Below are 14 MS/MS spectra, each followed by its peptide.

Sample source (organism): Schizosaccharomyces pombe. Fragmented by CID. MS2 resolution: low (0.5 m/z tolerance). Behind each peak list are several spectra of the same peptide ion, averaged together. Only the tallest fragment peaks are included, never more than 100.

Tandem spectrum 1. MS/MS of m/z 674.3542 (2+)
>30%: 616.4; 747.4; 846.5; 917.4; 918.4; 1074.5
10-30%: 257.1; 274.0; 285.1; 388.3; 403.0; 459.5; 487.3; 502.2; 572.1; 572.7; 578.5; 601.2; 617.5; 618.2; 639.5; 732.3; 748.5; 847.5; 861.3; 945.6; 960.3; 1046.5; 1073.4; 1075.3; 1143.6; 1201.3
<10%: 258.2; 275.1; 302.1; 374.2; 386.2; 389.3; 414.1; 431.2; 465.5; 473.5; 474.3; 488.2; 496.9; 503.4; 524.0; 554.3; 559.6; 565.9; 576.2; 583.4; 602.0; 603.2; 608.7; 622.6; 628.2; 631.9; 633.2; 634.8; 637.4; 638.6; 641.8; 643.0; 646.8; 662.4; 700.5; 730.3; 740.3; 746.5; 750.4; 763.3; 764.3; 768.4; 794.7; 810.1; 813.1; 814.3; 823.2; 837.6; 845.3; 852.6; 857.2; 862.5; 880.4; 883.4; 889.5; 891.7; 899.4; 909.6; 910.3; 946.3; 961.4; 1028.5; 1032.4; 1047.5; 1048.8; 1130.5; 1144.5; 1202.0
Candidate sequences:
  LC(cam)EVVMEVLQK (confidence 99%)
Calculated monoisotopic mass: 1346.6938 Da
Interpreted peaks: y7 at 846.5, y6 at 747.4, y9 at 1074.5, y5 at 616.4, y8 at 945.6, b9 at 1073.4, b4 at 502.2, y4 at 487.3, b5 at 601.2, b7 at 861.3, b8 at 960.3, y7 M+1 at 847.5, y5 M+1 at 617.5, y3 at 388.3, y6 M+1 at 748.5, b2 at 274.0, b6 at 732.3, b3 at 403.0, y9 M+1 at 1075.3, y6(2+) at 374.2, b4 M+1 at 503.4, b5-H2O at 583.4, y6-NH3 at 730.3, y4 M+1 at 488.2, a4 at 474.3, b8 M+1 at 961.4

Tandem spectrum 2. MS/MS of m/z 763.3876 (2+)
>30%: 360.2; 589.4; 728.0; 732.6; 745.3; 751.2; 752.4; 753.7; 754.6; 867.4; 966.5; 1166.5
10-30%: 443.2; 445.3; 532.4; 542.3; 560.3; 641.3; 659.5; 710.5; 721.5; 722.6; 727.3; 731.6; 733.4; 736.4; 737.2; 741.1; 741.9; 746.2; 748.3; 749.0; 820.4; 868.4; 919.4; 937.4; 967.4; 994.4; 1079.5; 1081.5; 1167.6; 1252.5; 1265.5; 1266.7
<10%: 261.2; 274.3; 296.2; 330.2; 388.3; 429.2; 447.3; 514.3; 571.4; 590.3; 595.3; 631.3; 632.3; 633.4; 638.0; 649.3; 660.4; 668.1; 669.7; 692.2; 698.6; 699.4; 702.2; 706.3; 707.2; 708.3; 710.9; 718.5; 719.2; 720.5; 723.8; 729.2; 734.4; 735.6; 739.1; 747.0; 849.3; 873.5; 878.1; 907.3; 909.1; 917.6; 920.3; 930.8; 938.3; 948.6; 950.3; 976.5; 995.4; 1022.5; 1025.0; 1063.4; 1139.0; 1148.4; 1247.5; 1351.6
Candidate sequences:
  M(ox)IVSIVDYGSGNVR (confidence 99%)
Calculated monoisotopic mass: 1524.7606 Da
Interpreted peaks: y9 at 966.5, y8 at 867.4, y11 at 1166.5, y6 at 589.4, y7 at 752.4, p-H2O(2+) at 754.6, b3 at 360.2, b5-H2O at 542.3, y5 at 532.4, y12 at 1265.5, y9 M+1 at 967.4, y4 at 445.3, y11 M+1 at 1167.6, b6 at 659.5, y8 M+1 at 868.4, y10 at 1079.5, b8-H2O at 919.4, b8 at 937.4, b5 at 560.3, y12 M+1 at 1266.7, b6-H2O at 641.3, b10 at 1081.5, b9 at 994.4, b12 at 1252.5, y6 M+1 at 590.3, b4-H2O at 429.2, b2 at 261.2, b13 at 1351.6, b8-H2O M+1 at 920.3, y9-H2O at 948.6, b10-H2O at 1063.4, y2 at 274.3, b9-H2O at 976.5, y5-H2O at 514.3, b4 at 447.3, b8 M+1 at 938.3, b6 M+1 at 660.4, y3 at 388.3, y6-H2O at 571.4, a6 at 631.3, b9 M+1 at 995.4

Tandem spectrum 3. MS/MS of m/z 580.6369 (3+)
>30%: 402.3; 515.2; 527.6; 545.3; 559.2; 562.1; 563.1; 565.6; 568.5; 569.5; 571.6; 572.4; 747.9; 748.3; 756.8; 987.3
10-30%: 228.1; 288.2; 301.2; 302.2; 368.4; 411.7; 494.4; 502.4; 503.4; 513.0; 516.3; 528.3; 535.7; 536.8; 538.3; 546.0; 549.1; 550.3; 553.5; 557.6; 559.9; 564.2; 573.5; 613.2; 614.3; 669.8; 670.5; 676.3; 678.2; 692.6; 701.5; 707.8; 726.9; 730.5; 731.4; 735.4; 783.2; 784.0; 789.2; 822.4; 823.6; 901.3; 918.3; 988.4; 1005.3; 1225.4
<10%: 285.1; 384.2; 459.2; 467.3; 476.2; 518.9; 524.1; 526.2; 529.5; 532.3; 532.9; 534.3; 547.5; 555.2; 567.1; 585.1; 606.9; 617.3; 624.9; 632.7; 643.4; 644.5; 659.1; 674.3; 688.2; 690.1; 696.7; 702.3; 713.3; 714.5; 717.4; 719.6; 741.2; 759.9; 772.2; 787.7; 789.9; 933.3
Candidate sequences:
  NLGVEYLESYGLNIR (confidence 99%)
Calculated monoisotopic mass: 1738.8890 Da
Interpreted peaks: y5 at 572.4, y3 at 402.3, y13(2+) at 756.8, y4 at 515.2, y5 M+1 at 573.5, y6 at 735.4, b11(2+) at 613.2, b12(2+) or y11-H2O(2+) at 669.8, b8 at 918.3, b6 at 676.3, y7 at 822.4, b9(2+) at 503.4, b2 at 228.1, y2 at 288.2, b13(2+) at 726.9, y7(2+) at 411.7, y6(2+) at 368.4, y4 M+1 at 516.3, y8(2+) at 476.2, b4 at 384.2, b3 at 285.1, y6-H2O at 717.4, b10(2+) at 585.1, y12-H2O(2+) at 719.6, y9(2+) at 532.9

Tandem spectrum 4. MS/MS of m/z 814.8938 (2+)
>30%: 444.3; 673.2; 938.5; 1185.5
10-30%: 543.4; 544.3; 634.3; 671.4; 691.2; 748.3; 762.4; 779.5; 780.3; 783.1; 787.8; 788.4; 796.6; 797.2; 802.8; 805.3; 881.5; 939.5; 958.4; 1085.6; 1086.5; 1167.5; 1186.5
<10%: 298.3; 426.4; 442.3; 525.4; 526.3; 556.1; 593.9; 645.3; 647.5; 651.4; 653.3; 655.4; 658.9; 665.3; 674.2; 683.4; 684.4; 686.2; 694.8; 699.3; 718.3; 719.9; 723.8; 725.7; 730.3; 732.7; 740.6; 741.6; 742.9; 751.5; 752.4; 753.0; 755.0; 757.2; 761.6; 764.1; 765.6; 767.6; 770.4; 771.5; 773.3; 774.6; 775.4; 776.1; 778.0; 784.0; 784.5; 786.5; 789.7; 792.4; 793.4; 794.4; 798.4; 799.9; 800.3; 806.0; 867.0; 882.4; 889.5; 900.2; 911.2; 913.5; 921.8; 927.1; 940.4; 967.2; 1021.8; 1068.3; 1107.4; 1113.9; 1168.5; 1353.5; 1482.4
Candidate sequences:
  Q(pyro)ESDTFGPIQVPAEK (confidence 99%)
Calculated monoisotopic mass: 1627.7730 Da
Interpreted peaks: b11 at 1185.5, y9 at 938.5, y4 at 444.3, b6-H2O at 673.2, y5 at 543.4, b11 M+1 at 1186.5, b9 at 958.4, y8 at 881.5, y6 at 671.4, y10 at 1085.6, b7 at 748.3, y9 M+1 at 939.5, b10 at 1086.5, b6 at 691.2, b11-H2O at 1167.5, p-H2O(2+) at 806.0, y5-NH3 or b5-H2O at 526.3, y7 at 784.5, y8 M+1 at 882.4, b7-H2O at 730.3, y5-H2O at 525.4

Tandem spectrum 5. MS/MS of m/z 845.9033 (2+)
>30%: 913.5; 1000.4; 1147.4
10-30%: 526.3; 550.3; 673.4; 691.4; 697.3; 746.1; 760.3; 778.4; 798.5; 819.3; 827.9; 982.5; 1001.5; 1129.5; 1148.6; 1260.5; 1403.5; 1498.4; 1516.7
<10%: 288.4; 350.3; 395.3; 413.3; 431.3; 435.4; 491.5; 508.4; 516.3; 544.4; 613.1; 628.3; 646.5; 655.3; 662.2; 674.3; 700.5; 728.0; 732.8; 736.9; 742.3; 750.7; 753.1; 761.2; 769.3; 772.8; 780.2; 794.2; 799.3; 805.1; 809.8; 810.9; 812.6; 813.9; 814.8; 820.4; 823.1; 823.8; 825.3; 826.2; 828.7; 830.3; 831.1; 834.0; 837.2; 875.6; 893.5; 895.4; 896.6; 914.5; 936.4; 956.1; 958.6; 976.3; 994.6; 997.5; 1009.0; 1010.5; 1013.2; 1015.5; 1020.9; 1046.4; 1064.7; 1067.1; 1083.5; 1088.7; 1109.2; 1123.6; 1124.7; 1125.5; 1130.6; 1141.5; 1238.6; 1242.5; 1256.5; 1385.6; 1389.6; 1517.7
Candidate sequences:
  SLTELFSDTM(ox)DFLR (confidence 99%)
Calculated monoisotopic mass: 1689.7920 Da
Interpreted peaks: y8 at 1000.4, y9 at 1147.4, y7 at 913.5, b6-H2O at 673.4, y6 at 798.5, b5-H2O at 526.3, b6 at 691.4, b13 at 1516.7, y4 at 550.3, y9-H2O at 1129.5, y8-H2O at 982.5, y10 at 1260.5, y12(2+) at 746.1, y8 M+1 at 1001.5, y5 at 697.3, b7 at 778.4, b7-H2O at 760.3, y9 M+1 at 1148.6, b12 at 1403.5, b5 at 544.4, b4-H2O at 413.3, p-H2O(2+) at 837.2, y7-H2O at 895.4, y3 at 435.4, b10 at 1141.5, b10-H2O at 1123.6, b8 at 893.5, b9 at 994.6, b11 at 1256.5, b12-H2O at 1385.6, y2 at 288.4, y7 M+1 at 914.5, y11 at 1389.6, b13 M+1 at 1517.7, b7-H2O M+1 at 761.2, b6-H2O M+1 at 674.3, b10-H2O M+1 at 1124.7, b11-H2O at 1238.6, y10-H2O at 1242.5, b4 at 431.3, y7-H2O M+1 at 896.6, a5 at 516.3

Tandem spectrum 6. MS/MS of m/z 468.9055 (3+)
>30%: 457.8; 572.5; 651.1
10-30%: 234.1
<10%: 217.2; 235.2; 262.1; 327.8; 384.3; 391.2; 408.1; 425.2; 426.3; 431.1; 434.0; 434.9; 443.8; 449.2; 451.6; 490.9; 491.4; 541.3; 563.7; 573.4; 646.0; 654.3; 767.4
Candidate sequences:
  NFYNVLLDNHR (confidence 99%)
Calculated monoisotopic mass: 1403.6946 Da
Interpreted peaks: y9(2+) at 572.5, a2 at 234.1, y8(2+) at 490.9, y10(2+) at 646.0, b2 at 262.1, y6(2+) at 384.3, y7(2+) at 434.0, y5 at 654.3, y4 at 541.3, y6 at 767.4, b3 at 425.2

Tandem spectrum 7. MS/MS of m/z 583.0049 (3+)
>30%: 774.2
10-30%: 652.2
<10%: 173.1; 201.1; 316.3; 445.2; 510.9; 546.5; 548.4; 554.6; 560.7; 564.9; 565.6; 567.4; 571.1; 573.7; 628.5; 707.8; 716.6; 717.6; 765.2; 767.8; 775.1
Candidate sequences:
  SLDEPVLHDIAIALLK (confidence 90%)
Calculated monoisotopic mass: 1745.9927 Da
Interpreted peaks: y14(2+) at 774.2, y12(2+) or b12(2+) at 652.2, y13(2+) at 716.6, a2 at 173.1, b2 at 201.1, b10(2+) at 560.7

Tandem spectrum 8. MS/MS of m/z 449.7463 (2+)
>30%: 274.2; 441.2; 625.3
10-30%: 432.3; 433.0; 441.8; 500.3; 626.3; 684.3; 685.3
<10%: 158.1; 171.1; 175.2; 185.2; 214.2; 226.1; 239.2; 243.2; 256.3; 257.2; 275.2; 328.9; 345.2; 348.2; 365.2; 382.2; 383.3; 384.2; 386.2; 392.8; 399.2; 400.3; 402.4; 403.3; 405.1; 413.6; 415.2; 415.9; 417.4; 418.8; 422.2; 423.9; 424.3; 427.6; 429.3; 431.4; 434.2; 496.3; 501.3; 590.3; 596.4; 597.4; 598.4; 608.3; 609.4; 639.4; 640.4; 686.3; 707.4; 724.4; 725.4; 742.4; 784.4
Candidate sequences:
  NQRPEVR (confidence 99%)
Calculated monoisotopic mass: 897.4781 Da
Interpreted peaks: b5 at 625.3, y2 at 274.2, b5 M+1 at 626.3, y4 at 500.3, b5-NH3 at 608.3, b6 at 724.4, b3 at 399.2, y1 at 175.2, a5 at 597.4, y2-NH3 at 257.2, b4 at 496.3, y5-NH3 at 639.4, b6 M+1 at 725.4, y6(2+) at 392.8, b5-NH3 M+1 at 609.4, y4 M+1 at 501.3, y6 at 784.4, b3-NH3 at 382.2, b3 M+1 at 400.3, y5-NH3 M+1 at 640.4

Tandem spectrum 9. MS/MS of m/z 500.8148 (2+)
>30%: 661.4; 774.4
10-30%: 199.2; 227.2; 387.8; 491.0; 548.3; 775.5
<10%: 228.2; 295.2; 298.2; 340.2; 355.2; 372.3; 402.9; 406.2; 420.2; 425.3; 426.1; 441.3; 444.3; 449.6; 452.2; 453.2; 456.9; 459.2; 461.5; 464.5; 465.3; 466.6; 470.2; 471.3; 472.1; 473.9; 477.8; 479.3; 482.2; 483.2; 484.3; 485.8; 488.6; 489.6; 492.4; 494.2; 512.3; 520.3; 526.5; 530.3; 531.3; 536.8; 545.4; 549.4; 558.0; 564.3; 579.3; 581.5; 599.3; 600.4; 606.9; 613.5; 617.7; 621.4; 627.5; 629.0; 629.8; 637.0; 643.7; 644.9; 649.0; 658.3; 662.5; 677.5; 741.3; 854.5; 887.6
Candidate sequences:
  LLLLQC(cam)LK (confidence 99%)
Calculated monoisotopic mass: 999.6151 Da
Interpreted peaks: y6 at 774.4, y5 at 661.4, y4 at 548.3, b2 at 227.2, y6 M+1 at 775.5, a2 at 199.2, y6(2+) at 387.8, b3 at 340.2, b4 at 453.2, y3 at 420.2, a4 at 425.3, b7 at 854.5, y5 M+1 at 662.5, y4 M+1 at 549.4, y7 at 887.6, b5 at 581.5

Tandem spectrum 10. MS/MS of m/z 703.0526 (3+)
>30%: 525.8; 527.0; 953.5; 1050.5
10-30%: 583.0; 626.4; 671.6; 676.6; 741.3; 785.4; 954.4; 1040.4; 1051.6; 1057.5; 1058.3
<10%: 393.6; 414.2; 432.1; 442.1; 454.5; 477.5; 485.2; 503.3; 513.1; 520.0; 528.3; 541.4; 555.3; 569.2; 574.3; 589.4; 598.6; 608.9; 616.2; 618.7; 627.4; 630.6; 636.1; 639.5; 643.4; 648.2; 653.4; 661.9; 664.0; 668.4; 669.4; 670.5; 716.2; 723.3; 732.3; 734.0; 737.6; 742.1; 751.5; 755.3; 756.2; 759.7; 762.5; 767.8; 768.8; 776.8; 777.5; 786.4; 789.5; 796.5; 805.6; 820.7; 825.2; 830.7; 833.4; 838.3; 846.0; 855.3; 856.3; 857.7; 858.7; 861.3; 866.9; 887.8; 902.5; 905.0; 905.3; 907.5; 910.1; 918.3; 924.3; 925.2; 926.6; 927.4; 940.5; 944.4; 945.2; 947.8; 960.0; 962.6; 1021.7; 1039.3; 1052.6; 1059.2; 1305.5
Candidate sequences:
  LAAWLAETSNPPAPVTLLDK (confidence 99%)
Calculated monoisotopic mass: 2106.1361 Da
Interpreted peaks: y10(2+) at 525.8, y9 at 953.5, y10 at 1050.5, b10 at 1057.5, y13(2+) at 676.6, y10 M+1 at 1051.6, y14(2+) at 741.3, y7 at 785.4, y9 M+1 at 954.4, y11(2+) at 583.0, b10 M+1 at 1058.3, b10-NH3 at 1040.4, b5 at 555.3, b10-H2O at 1039.3, y7 M+1 at 786.4, b7 at 755.3, b4 at 442.1, b7 M+1 at 756.2, y5 at 589.4

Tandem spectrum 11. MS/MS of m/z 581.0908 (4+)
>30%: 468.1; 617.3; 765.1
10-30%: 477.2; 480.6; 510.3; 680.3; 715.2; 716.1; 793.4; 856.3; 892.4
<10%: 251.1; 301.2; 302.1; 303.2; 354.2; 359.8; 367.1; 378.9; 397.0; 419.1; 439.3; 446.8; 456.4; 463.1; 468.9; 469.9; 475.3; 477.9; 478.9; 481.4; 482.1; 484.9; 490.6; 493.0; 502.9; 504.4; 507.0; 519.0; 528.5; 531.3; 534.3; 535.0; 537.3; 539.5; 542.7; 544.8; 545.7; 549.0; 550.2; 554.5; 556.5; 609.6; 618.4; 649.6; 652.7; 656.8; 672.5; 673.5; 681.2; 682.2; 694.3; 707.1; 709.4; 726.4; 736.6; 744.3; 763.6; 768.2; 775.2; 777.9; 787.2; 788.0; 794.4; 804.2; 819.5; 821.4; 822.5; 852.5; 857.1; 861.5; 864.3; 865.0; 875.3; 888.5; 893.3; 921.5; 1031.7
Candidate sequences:
  IQDIHRPLLM(ox)PVVISILYGK (confidence 99%)
Calculated monoisotopic mass: 2320.3341 Da
Interpreted peaks: b13(2+) at 765.1, b10(2+) at 617.3, b12(3+) at 477.2, b12(2+) at 715.2, y8 at 892.4, b13(3+) at 510.3, y7 at 793.4, b15-H2O(2+) or b15-NH3(2+) at 856.3, y6 at 680.3, y8 M+1 at 893.3, b14(2+) at 821.4, y3 at 367.1, y10(2+) at 544.8, b16(2+) at 921.5, y7 M+1 at 794.4, b15(2+) at 865.0, y6 M+1 at 681.2

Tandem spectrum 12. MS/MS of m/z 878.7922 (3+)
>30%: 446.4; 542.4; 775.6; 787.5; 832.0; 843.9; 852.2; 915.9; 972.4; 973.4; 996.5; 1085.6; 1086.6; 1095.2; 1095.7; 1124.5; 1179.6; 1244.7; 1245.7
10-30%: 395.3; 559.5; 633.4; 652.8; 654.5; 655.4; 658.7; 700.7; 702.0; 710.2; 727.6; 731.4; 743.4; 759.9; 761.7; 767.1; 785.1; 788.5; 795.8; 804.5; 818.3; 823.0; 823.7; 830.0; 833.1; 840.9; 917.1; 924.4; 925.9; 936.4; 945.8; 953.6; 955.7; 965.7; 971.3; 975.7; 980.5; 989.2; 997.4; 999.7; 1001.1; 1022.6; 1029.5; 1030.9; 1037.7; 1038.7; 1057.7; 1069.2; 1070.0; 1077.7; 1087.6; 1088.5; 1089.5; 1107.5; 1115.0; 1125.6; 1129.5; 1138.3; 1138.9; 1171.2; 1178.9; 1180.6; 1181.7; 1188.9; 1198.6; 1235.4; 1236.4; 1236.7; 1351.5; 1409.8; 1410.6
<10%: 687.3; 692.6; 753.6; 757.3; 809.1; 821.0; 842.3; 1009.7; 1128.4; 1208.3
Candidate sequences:
  QEGPVQHSEIESDLLNAEVLSVIK (confidence 90%)
Calculated monoisotopic mass: 2633.3548 Da
Interpreted peaks: b20(2+) at 1095.2, y9 at 972.4, b23(2+) at 1244.7, y10 at 1085.6, b14(2+) at 775.6, y4 at 446.4, b15(2+) at 832.0, y7 at 787.5, y9 M+1 at 973.4, y11 at 1198.6, b19(2+) at 1038.7, y5 at 559.5, b18(2+) at 989.2, b17(2+) at 924.4, y7 M+1 at 788.5

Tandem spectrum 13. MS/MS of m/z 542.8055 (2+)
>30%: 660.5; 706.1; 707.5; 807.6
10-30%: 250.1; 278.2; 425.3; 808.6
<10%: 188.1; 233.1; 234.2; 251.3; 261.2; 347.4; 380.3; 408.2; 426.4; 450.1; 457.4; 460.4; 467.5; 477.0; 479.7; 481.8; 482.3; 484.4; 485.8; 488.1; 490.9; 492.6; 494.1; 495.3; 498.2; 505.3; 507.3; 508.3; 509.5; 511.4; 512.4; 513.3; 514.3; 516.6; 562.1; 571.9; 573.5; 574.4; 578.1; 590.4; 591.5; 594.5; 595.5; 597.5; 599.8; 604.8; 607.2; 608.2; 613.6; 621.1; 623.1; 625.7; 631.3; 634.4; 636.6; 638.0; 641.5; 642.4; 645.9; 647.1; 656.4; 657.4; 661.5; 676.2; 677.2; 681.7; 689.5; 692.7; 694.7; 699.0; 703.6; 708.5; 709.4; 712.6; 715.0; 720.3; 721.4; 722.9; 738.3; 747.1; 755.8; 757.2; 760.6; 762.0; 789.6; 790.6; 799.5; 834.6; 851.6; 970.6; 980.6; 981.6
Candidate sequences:
  NYFSILLSK (confidence 99%)
Calculated monoisotopic mass: 1083.5964 Da
Interpreted peaks: y7 at 807.6, y6 at 660.5, y7 M+1 at 808.6, a2 at 250.1, b3 at 425.3, b2 at 278.2, y6 M+1 at 661.5, y4 at 460.4, y5 at 573.5, y3 at 347.4, b4 at 512.4, b6-NH3 at 721.4, b3 M+1 at 426.4, b7-NH3 at 834.6, b4-NH3 at 495.3, y2 at 234.2, y7-H2O at 789.6, y5 M+1 at 574.4, b4 M+1 at 513.3

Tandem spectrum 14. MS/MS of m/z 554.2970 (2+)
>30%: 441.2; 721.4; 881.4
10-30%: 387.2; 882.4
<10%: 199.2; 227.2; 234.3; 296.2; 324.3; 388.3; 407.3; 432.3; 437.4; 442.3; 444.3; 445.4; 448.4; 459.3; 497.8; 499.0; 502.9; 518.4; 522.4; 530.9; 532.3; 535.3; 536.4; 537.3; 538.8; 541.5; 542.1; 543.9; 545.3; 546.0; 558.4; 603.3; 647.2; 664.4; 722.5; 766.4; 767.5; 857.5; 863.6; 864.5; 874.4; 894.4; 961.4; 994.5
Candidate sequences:
  LLC(cam)YNPLSK (confidence 99%)
Calculated monoisotopic mass: 1106.5794 Da
Interpreted peaks: y7 at 881.4, y7(2+) at 441.2, y6 at 721.4, y7 M+1 at 882.4, b3 at 387.2, b2 at 227.2, a2 at 199.2, y4 at 444.3, y8(2+) at 497.8, y6 M+1 at 722.5, p-H2O(2+) at 545.3, y7-H2O(2+) at 432.3, b5 at 664.4, y2 at 234.3, b7 at 874.4, y4 M+1 at 445.4, b3 M+1 at 388.3